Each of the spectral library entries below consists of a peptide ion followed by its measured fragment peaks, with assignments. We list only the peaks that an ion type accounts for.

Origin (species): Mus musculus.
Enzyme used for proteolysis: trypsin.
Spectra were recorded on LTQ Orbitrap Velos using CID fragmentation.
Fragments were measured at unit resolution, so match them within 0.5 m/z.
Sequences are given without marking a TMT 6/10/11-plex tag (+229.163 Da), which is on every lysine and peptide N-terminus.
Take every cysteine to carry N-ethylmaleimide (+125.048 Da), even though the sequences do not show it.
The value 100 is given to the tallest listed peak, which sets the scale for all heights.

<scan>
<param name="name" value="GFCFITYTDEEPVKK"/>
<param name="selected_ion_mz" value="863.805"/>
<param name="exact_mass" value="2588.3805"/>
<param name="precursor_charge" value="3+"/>
<mz>376.31 465.46 530.08 594.57 702.67 733.65 783.81 809.43 832.55 834.61 922.44 923.49 929.61 930.58 964.63 1023.54 1058.72 1078.80 1107.97 1187.66 1302.66 1303.62 1402.61 1403.61 1404.61 1660.73</mz>
<intensity>17 100 32 97 16 16 15 18 26 32 35 17 47 31 10 22 9 20 43 15 11 9 39 51 12 16</intensity>
<assignment>"y1" "y4^2+" "y5^2+" "y11^3+ or y6^2+" "y8^2+" "y2" "y9^2+" "b4" "y3" "y10^2+" "b5" "b5 M+1" "y4" "y4 M+1" "y12^2+" "b6" "y5" "y13^2+" "b14^2+" "y6" "y7" "y7 M+1" "b9" "y8" "y8 M+1" "b11"</assignment>
</scan>
Posterior probability: 99%

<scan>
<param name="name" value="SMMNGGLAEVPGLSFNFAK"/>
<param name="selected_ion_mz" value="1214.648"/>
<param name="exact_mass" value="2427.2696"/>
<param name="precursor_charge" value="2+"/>
<mz>447.36 579.37 594.44 693.27 708.47 750.31 807.19 855.56 892.39 920.48 921.38 942.42 943.46 991.39 992.51 1055.61 1056.61 1092.49 1102.49 1103.46 1112.53 1120.46 1121.48 1192.55 1193.60 1209.65 1219.57 1308.74 1437.76 1486.77 1487.63 1508.72 1735.86</mz>
<intensity>8 7 6 9 10 5 8 11 6 26 11 27 14 26 21 9 11 7 5 9 5 100 78 34 28 11 16 24 9 13 12 12 6</intensity>
<assignment>"y2" "b3" "y3" "b4" "y4" "b5" "b6" "y5" "a7" "b7" "b7 M+1" "y6" "y6 M+1" "b8" "b8 M+1" "y7" "y18^2+" "a9" "b9-18" "b9-17" "y8" "b9" "b9 M+1" "y9-17" "y9-17 M+1" "y9" "b10" "y10" "y11" "b13" "b13 M+1" "y12" "y15"</assignment>
</scan>
Posterior probability: 99%

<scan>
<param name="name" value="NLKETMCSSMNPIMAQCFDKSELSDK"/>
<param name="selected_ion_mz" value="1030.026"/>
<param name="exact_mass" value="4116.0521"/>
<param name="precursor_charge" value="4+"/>
<mz>376.35 472.46 522.78 588.73 633.12 691.40 702.42 764.13 789.60 854.82 878.04 889.55 907.46 912.12 960.68 977.74 1043.20 1082.94 1099.68 1118.01 1148.29 1248.29 1427.31 1471.90 1577.78 1587.70</mz>
<intensity>23 8 7 9 30 7 13 7 24 9 14 5 7 98 22 22 19 18 7 8 100 40 10 7 5 5</intensity>
<assignment>"y1" "b4^2+" "b5^2+" "b6^2+" "y7^2+" "y4" "b7^2+" "y9^2+" "b9^2+" "b10^2+" "y10^2+" "y6-18" "y6" "b11^2+" "b12^2+" "y12^2+" "y13^2+" "b14^2+" "y14^2+" "b15^2+" "y15^2+" "b25^3+" "b19^2+" "y20^2+" "b9" "y22^2+"</assignment>
</scan>
Posterior probability: 99%

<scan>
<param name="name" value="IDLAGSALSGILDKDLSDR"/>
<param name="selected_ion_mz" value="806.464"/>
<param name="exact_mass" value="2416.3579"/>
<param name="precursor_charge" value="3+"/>
<mz>458.25 459.28 473.18 481.96 490.35 491.30 588.27 642.43 680.81 857.64 858.62 859.99 888.81 906.89 924.44 962.52 964.74 980.80 1038.29 1057.74 1077.60 1122.60 1455.82</mz>
<intensity>29 6 14 46 41 11 5 10 8 12 8 9 12 11 14 8 100 43 27 7 6 72 13</intensity>
<assignment>"b2" "b2 M+1" "y4-17" "y6^2+" "y4" "y4 M+1" "y5-17" "b4" "y10^2+" "b7" "b7 M+1" "y14^2+" "y15^2+" "b14^2+" "y16^2+" "y6" "b15^2+" "y17^2+" "y18^2+" "b9" "y7" "b18^2+" "b13"</assignment>
</scan>
Posterior probability: 99%

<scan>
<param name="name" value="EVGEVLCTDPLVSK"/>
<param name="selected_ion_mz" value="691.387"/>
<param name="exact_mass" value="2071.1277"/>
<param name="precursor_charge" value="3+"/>
<mz>376.27 377.30 386.86 445.24 463.28 464.25 542.92 562.34 563.37 593.32 650.76 675.50 699.62 743.39 744.46 772.47 773.52 805.37 849.29 856.46 1300.54</mz>
<intensity>32 6 37 9 100 25 16 22 10 7 4 5 23 13 7 28 16 66 99 20 22</intensity>
<assignment>"y1" "y1 M+1" "y5^2+" "y2-18" "y2" "y2 M+1" "b7^2+" "y3" "y3 M+1" "b8^2+" "b9^2+" "y4" "b10^2+" "b5" "b5 M+1" "y5" "y5 M+1" "b12^2+" "b13^2+" "b6" "b9"</assignment>
</scan>
Posterior probability: 99%